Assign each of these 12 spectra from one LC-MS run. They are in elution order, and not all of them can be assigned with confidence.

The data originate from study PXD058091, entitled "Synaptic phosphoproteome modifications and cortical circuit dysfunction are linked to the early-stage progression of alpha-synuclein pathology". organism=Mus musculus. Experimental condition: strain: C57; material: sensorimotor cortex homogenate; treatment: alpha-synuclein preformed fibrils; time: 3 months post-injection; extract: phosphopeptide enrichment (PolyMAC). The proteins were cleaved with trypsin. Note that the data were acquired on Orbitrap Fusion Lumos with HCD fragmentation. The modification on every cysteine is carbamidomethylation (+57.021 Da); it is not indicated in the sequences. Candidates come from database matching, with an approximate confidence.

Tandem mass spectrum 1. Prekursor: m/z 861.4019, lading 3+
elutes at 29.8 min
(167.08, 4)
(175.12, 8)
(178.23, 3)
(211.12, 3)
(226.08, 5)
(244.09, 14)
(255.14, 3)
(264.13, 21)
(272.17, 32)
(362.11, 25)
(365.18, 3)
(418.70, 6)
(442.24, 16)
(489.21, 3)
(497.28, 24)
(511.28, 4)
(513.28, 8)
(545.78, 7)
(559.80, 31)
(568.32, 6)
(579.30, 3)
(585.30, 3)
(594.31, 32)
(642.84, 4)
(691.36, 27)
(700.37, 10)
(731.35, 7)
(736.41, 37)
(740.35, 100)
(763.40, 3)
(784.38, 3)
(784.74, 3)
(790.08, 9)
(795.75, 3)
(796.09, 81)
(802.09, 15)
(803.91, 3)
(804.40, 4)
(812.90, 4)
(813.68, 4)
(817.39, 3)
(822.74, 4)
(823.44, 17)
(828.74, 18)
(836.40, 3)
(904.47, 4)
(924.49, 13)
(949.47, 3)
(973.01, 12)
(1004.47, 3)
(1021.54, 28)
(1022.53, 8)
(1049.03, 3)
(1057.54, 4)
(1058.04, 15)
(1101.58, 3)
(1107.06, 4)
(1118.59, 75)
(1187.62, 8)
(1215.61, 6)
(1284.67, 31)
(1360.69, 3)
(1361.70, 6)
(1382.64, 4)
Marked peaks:
- 175.12: y1 +R
- 272.17: y2 +P
- 442.24: b4
- 579.30: b5 +H
- 836.40: b8 +GAE
- 418.70: b8++
- 255.14: y2-NH3
- 513.28: y10-H3PO4++
- 211.12: b2-NH3
- 1360.69: b13-H3PO4
- 1361.70: b13-H3PO4 isotope
Likeliest peptide: ARVDHGAEIITQS(+79.97)PSRSSVAS(+79.97)PR selected as M+1
P(correct): 55%
Not ruled out: ARVDHGAEIIT(+79.97)QSPSRSSVAS(+79.97)PR selected as M+1 (confidence 10%); ARVDHGAEIITQS(+79.97)PSRSS(+79.97)VASPR selected as M+1 (confidence 5%); ARVDHGAEIITQS(+79.97)PSRS(+79.97)SVASPR selected as M+1 (confidence 5%); other (confidence 25%)
The peaks do not settle the modification site.

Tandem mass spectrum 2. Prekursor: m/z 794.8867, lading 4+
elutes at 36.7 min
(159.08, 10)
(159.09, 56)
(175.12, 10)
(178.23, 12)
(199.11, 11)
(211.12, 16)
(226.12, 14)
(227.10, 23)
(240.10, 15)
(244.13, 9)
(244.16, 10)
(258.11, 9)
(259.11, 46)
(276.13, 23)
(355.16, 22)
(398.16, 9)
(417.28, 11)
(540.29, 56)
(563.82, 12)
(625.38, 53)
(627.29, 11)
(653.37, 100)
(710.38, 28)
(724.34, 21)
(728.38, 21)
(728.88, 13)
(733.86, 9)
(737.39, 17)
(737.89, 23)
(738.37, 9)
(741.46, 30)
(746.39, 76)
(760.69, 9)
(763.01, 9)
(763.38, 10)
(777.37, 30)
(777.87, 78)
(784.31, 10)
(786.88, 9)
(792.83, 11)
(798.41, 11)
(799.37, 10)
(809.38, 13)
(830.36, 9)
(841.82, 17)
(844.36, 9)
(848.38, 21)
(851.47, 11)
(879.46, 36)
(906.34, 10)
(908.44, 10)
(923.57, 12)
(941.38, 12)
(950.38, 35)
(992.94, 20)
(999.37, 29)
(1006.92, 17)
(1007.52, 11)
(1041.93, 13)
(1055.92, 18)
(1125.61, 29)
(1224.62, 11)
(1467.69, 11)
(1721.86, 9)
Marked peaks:
- 417.28: y4
- 741.46: y7 +PVQ
- 733.86: y14++
- 809.38: y23+++
- 540.29: b5
- 653.37: b6 +L
- 879.46: b8 +PE
- 1007.52: b9 +Q
- 798.41: b15++
- 923.57: y9-H3PO4
- 1125.61: y11-H3PO4
- 211.12: b2-NH3
- 625.38: a6
- 851.47: a8
- 226.12: int. GSV-H2O
- 244.13: int. GSV
- 355.16: int. PEQ
Likeliest peptide: ARPSQLPEQSSSAQQNGSVSDIS(+79.97)PVQAAKK selected as M+1
P(correct): 75%
Not ruled out: ARPSQLPEQSSSAQQN(+0.98)GS(+79.97)VSDISPVQAAKK (confidence 10%); other (confidence 15%)

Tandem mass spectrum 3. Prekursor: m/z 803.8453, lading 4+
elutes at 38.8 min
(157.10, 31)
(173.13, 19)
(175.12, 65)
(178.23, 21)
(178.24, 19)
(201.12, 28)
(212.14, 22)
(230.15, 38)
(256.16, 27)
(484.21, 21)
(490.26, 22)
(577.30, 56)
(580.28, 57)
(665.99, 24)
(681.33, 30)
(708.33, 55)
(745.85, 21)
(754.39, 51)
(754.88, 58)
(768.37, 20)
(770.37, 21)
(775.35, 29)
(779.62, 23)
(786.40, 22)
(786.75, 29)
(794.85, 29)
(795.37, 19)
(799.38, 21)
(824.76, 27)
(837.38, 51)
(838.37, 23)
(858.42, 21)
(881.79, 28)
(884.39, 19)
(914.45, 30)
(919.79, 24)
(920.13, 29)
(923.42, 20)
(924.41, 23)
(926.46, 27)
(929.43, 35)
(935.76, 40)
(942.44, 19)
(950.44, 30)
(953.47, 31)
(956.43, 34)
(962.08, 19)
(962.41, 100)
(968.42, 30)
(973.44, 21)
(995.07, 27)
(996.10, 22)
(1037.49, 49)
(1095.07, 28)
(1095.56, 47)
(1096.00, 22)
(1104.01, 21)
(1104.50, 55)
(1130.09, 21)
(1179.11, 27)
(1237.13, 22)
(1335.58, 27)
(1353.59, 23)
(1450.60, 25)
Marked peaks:
- 175.12: y1 +R
- 490.26: y4 +SLD
- 577.30: y5 +S
- 708.33: y6 +M
- 837.38: y7 +E
- 950.44: y8 +L
- 1037.49: y9 +S
- 230.15: b2 +KT
- 1335.58: y13-H3PO4
- 1450.60: y14-H3PO4
- 1104.01: y22-H3PO4++
- 212.14: b2-H2O
Likeliest peptide: KTPEGRAS(+79.97)PALGSGHHDGS(+79.97)GDSLEMSSLDR selected as M+1
P(correct): 60%
Not ruled out: KTPEGRAS(+79.97)PALGS(+79.97)GHHDGSGDSLEMSSLDR selected as M+1 (confidence 15%); KTPEGRASPALGS(+79.97)GHHDGS(+79.97)GDSLEMSSLDR selected as M+1 (confidence 5%); other (confidence 20%)
The peaks do not settle the modification site.

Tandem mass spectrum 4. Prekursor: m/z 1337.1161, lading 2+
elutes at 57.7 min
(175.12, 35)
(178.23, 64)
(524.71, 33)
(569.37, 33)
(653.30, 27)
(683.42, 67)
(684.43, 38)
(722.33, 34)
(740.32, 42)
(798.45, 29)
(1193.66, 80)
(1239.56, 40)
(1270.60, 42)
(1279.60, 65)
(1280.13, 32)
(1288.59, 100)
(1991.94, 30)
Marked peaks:
- 175.12: y1 +R
- 569.37: y5
- 683.42: y6 +N
- 798.45: y7 +D
- 1193.66: y11
- 653.30: b6
- 740.32: b7 +S
Likeliest peptide: TQAQHSSPGEMASS(+79.97)PQGLDNPALLR selected as M+1
P(correct): 65%
Not ruled out: TQAQHSSPGEMAS(+79.97)SPQGLDNPALLR selected as M+1 (confidence 15%); other (confidence 20%)
The peaks do not settle the modification site.

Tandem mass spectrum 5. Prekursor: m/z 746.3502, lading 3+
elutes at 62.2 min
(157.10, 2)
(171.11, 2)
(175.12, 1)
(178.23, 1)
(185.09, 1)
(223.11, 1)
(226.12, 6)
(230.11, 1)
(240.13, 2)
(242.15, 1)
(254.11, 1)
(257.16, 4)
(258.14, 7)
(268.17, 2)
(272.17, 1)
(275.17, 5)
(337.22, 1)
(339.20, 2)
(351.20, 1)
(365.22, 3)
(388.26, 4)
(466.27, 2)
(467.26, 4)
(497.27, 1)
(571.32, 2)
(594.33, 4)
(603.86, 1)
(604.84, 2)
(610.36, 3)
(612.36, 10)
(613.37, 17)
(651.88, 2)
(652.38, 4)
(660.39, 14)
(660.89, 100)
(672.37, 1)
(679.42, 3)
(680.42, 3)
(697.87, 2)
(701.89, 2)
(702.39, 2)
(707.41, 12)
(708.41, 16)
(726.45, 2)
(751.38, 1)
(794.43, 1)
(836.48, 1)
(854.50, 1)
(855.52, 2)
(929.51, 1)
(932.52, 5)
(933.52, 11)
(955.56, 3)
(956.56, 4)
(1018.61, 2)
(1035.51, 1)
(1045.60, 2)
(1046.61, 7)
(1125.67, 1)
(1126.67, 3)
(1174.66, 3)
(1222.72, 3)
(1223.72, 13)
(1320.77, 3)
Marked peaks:
- 175.12: y1 +R
- 571.32: y5
- 672.37: y6 +T
- 929.51: y8 +EK
- 185.09: b2 +SP
- 604.84: y11-H3PO4++
- 701.89: y13-H3PO4++
- 254.11: b3-H2O
- 157.10: a2
- 702.39: y13-H3PO4++ isotope
Likeliest peptide: SPSLS(+79.97)PSPPS(+79.97)PIEKTPLGER selected as M+1
P(correct): 45%
Not ruled out: SPSLSPS(+79.97)PPS(+79.97)PIEKTPLGER selected as M+1 (confidence 20%); SPS(+79.97)LSPSPPS(+79.97)PIEKTPLGER selected as M+1 (confidence 15%); S(+79.97)PSLSPSPPS(+79.97)PIEKTPLGER selected as M+1 (confidence 10%)
The peaks do not settle the modification site.

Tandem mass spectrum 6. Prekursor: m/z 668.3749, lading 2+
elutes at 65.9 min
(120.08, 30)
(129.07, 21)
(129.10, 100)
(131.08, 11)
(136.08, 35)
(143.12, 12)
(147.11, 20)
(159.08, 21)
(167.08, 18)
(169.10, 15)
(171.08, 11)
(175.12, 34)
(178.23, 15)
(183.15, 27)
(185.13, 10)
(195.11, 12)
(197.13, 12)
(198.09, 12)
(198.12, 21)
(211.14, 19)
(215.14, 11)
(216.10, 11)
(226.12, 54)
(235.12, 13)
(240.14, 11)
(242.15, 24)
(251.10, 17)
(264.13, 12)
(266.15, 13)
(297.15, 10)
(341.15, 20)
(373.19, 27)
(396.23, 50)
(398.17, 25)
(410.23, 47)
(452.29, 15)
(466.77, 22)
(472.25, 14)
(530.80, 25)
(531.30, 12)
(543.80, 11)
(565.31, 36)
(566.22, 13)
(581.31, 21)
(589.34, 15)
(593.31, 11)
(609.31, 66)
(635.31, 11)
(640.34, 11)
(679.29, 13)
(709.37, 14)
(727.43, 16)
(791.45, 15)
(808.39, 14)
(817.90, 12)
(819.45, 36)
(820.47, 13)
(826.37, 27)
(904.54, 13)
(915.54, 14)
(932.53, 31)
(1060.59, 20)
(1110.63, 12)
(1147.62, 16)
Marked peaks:
- 727.43: y7
- 1110.63: y10 +FVH
- 226.12: b2 +PQ
- 373.19: b3 +F
- 472.25: b4 +V
- 609.31: b5 +H
- 819.45: b7 +PI
- 410.23: b7++
- 932.53: b8 +L
- 466.77: b8++
- 1060.59: b9 +Q
- 530.80: b9++
- 1147.62: b10 +S
- 565.31: b10-H2O++
- 198.12: a2
- 904.54: a8
- 452.29: int. PILQ
- 120.08: F immonium
Likeliest peptide: PQFVHPILQSAV
P(correct): 99%

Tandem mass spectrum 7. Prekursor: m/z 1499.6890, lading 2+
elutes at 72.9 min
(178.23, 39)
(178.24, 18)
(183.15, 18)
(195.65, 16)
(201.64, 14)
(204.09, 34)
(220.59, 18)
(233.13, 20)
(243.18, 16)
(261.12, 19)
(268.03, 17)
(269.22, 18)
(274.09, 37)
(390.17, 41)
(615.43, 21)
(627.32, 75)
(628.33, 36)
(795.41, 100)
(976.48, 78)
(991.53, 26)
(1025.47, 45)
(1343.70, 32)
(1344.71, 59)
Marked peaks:
- 627.32: y7
- 795.41: y9 +PA
- 991.53: y11 +PV
- 1343.70: y15
- 390.17: int. PYE
- 1344.71: y15 isotope
Likeliest peptide: EGYPLPYEPPATDGS(+79.97)PGPTPVPAPGPGSGR selected as M+1
P(correct): 35%
Not ruled out: EGYPLPY(+79.97)EPPATDGSPGPTPVPAPGPGSGR selected as M+1 (confidence 10%); EGY(+79.97)PLPYEPPATDGSPGPTPVPAPGPGSGR selected as M+1 (confidence 10%); EGYPLPYEPPAT(+79.97)DGSPGPTPVPAPGPGSGR selected as M+1 (confidence 5%); other (confidence 40%)
The peaks do not settle the modification site.

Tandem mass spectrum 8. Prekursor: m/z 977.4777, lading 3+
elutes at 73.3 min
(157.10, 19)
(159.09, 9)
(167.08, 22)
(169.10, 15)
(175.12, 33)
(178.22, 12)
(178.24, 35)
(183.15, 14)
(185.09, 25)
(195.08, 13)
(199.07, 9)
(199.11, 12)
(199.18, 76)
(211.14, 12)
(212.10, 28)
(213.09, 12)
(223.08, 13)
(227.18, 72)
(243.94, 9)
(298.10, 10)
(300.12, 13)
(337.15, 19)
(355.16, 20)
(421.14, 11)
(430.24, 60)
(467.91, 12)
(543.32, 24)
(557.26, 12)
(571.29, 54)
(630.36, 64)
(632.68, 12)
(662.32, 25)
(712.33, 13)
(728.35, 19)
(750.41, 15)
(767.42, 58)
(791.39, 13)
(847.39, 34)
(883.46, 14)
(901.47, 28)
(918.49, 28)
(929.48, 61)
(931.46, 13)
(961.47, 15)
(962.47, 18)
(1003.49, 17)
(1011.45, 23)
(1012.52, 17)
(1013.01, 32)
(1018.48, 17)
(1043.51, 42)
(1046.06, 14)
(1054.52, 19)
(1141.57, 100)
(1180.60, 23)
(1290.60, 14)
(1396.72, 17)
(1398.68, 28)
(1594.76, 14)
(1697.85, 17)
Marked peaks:
- 175.12: y1 +R
- 430.24: y4 +PSA
- 543.32: y5 +L
- 630.36: y6 +S
- 767.42: y7 +H
- 1141.57: y10 +PNY
- 571.29: y10++
- 1398.68: y13 +GAE
- 227.18: b2 +LL
- 199.18: a2
- 157.10: int. PS-CO
- 167.08: int. PS-H2O
- 183.15: int. LP-CO
- 185.09: int. PS
- 199.11: int. TP
- 211.14: int. LP
- 212.10: int. PN
- 213.09: int. DP
- 300.12: int. DPS
- 355.16: int. GAEP
Likeliest peptide: LLLDPSSTPT(+79.97)KALN(+0.98)GAEPNYHSLPSAR
P(correct): 85%
Not ruled out: other (confidence 15%)

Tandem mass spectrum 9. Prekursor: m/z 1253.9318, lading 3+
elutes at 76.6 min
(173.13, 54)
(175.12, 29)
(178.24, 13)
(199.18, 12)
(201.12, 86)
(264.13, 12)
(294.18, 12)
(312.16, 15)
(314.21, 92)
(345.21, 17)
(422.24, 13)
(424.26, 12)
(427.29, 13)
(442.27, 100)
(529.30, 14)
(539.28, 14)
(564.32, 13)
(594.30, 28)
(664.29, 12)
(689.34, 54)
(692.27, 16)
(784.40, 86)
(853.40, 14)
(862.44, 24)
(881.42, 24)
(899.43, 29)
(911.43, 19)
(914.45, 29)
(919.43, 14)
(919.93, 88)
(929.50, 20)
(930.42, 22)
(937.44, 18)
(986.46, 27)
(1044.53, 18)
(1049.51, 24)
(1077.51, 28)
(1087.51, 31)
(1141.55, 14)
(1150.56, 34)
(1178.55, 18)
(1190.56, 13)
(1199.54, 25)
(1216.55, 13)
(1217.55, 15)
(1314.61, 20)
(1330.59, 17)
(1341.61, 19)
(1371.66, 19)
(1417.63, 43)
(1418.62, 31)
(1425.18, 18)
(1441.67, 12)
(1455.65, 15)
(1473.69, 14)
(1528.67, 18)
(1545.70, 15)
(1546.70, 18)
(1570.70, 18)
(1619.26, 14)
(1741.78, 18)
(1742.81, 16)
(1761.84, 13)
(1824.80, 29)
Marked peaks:
- 345.21: y3 +PTK
- 442.27: y4 +P
- 529.30: y5 +S
- 929.50: y9
- 1044.53: y10 +N(+0.98)
- 930.42: y17++
- 1199.54: y22++
- 1473.69: y27++
- 201.12: b2 +SL
- 314.21: b3 +L
- 427.29: b4 +L
- 424.26: y4-H2O
- 1761.84: y17-H3PO4
- 881.42: y17-H3PO4++
- 1150.56: y22-H3PO4++
- 1190.56: y22-H2O++
- 173.13: a2
- 312.16: int. PDV
- 539.28: int. PDVVQ
Likeliest peptide: SLLLADSNGYTNLPDVVQPSHSPT(+79.97)EN(+0.98)SKGQSPPTK
P(correct): 90%

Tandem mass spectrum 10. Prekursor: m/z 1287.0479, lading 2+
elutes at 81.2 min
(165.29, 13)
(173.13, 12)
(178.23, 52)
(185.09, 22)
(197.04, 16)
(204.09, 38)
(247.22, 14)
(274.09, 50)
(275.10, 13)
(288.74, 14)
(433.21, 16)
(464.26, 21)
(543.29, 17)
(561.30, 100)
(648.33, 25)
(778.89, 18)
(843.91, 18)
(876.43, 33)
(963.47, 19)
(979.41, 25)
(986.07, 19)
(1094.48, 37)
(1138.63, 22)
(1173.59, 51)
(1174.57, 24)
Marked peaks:
- 464.26: y4
- 561.30: y5 +P
- 648.33: y6 +S
- 876.43: y8 +PM
- 963.47: y9 +S
- 1173.59: y11 +PL
Likeliest peptide: YAYFNGCSS(+79.97)PTAPLSPMSPPGYK selected as M+1
P(correct): 60%
Not ruled out: YAYFNGCS(+79.97)SPTAPLSPMSPPGYK selected as M+1 (confidence 15%); YAYFNGCSSPT(+79.97)APLSPMSPPGYK selected as M+1 (confidence 10%); other (confidence 15%)
The peaks do not settle the modification site.

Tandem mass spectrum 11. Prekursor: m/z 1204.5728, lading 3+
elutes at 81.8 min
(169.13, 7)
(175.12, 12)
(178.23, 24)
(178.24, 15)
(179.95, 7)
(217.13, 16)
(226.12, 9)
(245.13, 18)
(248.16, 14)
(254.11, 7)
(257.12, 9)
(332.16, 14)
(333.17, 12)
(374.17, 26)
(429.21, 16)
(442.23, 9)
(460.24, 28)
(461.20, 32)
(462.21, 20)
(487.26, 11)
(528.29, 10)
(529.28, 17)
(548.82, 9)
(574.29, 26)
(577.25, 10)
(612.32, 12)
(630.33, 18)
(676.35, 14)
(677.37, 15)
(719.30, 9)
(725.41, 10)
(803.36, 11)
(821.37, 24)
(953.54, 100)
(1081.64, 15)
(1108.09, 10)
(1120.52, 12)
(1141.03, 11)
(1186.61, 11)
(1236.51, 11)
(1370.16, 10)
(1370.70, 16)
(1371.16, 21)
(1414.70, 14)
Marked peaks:
- 248.16: y2 +TK
- 460.24: y4 +PD
- 332.16: b3 +SPF
- 461.20: b4 +E
- 574.29: b5 +I
- 442.23: y4-H2O
- 1370.16: y27-H3PO4++
Likeliest peptide: SPFEIISPPASPPEMTGQRVPSAPGQES(+79.97)PVPDTK selected as M+1
P(correct): 55%
Not ruled out: other (confidence 45%)

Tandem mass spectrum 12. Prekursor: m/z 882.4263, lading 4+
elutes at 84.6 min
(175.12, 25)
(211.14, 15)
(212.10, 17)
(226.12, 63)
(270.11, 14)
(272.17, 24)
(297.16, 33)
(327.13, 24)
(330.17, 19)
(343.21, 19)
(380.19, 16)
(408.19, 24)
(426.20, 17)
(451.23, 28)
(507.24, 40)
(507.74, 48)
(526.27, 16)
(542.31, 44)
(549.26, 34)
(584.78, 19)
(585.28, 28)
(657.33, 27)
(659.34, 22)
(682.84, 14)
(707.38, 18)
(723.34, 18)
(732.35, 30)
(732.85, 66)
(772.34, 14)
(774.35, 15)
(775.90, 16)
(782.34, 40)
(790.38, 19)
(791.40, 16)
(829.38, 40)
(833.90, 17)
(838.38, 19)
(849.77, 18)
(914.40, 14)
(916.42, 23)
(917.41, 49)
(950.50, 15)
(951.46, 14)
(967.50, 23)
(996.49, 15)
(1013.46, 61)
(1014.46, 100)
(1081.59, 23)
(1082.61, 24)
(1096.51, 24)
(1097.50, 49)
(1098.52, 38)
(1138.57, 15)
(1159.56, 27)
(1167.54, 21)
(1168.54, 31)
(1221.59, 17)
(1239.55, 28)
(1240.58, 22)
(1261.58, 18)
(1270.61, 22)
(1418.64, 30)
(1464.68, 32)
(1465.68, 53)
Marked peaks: none made
Likeliest peptide: unidentified